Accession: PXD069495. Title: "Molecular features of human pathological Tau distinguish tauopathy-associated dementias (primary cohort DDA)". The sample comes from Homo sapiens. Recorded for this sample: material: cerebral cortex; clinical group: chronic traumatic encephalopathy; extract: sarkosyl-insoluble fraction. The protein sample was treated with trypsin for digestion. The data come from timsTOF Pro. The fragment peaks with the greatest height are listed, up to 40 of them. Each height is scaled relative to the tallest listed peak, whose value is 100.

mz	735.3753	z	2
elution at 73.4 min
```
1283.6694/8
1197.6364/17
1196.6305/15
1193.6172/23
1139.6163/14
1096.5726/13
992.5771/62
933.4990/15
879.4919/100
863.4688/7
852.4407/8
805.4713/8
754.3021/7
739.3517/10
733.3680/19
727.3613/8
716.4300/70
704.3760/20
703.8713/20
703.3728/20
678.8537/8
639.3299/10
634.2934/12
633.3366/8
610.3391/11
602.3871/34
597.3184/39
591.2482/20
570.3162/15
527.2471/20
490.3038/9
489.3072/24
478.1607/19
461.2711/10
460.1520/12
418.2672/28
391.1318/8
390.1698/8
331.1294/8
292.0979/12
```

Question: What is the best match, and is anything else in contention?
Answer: DASGM[Oxidation]LYNLASAIK, very high

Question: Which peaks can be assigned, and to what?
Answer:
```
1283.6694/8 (y12)
1197.6364/17 (y11 M+1)
1196.6305/15 (y11)
1193.6172/23 (none)
1139.6163/14 (y10)
1096.5726/13 (none)
992.5771/62 (y9)
933.4990/15 (none)
879.4919/100 (y8)
863.4688/7 (none)
852.4407/8 (none)
805.4713/8 (none)
754.3021/7 (b7)
739.3517/10 (none)
733.3680/19 (none)
727.3613/8 (none)
716.4300/70 (y7)
704.3760/20 (p-64^2 M+2)
703.8713/20 (p-64^2 M+1)
703.3728/20 (p-64^2)
678.8537/8 (none)
639.3299/10 (none)
634.2934/12 (none)
633.3366/8 (y12-18^2)
610.3391/11 (none)
602.3871/34 (y6)
597.3184/39 (none)
591.2482/20 (b6)
570.3162/15 (y10^2)
527.2471/20 (b6-64)
490.3038/9 (none)
489.3072/24 (y5)
478.1607/19 (b5)
461.2711/10 (none)
460.1520/12 (b5-18)
418.2672/28 (y4)
391.1318/8 (none)
390.1698/8 (none)
331.1294/8 (b4)
292.0979/12 (int SGM[Oxidation])
```

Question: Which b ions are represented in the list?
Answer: b4, b5, b6 and b7.